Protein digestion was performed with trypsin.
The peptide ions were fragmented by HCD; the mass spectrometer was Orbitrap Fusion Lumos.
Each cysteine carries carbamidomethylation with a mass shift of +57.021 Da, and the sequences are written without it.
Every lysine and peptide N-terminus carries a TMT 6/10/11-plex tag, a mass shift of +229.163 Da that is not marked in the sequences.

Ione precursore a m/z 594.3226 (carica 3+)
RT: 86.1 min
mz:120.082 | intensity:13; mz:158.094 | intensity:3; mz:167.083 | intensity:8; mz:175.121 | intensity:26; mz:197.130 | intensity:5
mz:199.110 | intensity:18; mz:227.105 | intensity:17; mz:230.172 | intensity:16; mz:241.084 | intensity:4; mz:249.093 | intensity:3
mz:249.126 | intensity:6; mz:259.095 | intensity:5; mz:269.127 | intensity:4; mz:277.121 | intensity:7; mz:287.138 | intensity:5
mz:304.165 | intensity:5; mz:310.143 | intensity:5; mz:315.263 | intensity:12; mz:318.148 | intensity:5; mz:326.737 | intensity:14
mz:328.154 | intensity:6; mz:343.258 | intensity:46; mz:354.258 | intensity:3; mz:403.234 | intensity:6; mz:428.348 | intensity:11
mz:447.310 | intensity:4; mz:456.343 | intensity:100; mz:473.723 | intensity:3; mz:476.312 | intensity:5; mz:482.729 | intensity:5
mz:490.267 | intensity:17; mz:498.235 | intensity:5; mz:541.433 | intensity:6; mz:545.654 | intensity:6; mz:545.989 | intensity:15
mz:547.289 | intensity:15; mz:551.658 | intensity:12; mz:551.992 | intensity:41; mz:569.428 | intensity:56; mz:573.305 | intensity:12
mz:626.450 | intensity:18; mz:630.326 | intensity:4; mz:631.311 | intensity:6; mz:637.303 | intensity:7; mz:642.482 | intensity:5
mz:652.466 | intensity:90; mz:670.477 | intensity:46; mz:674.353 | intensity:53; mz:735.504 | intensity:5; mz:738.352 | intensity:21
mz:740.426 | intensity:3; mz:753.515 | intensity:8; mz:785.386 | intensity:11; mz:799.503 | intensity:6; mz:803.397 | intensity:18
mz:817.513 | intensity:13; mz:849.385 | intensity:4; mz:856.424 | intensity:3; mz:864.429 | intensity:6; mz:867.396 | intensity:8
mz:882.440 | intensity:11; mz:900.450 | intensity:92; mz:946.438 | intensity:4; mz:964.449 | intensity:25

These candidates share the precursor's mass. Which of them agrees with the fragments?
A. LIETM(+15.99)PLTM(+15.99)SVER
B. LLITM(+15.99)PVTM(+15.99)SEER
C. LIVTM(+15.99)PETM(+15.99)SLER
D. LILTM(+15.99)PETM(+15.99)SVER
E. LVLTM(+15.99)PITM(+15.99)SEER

D, sequence LILTM(+15.99)PETM(+15.99)SVER.

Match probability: 99%
Annotated peaks: 456.343 is b2; 900.450 is y8-CH4SO; 652.466 is b4-H2O; 569.428 is b3; 674.353 is y6-CH4SO; 343.258 is b1; 670.477 is b4; 175.121 is y1; 964.449 is y8; 738.352 is y6; 199.110 is int(PE-CO); 803.397 is y7-CH4SO; 227.105 is int(PE); 490.267 is y4; 230.172 is cleaved tag; 817.513 is b5; 573.305 is y5-CH4SO; 315.263 is a1; 428.348 is a2; 867.396 is y7; 753.515 is b5-CH4SO; 637.303 is y5; 541.433 is a3; 328.154 is int(PET); 799.503 is b5-H2O; 403.234 is y3; 310.143 is int(PET-H2O); 287.138 is y2-NH3; 482.729 is y8^2+; 642.482 is a4; 304.165 is y2; 946.438 is y8-H2O; 849.385 is y7-H2O; 158.094 is y1-NH3; 473.723 is y8-H2O^2+; 249.093 is int(TM(+15.99))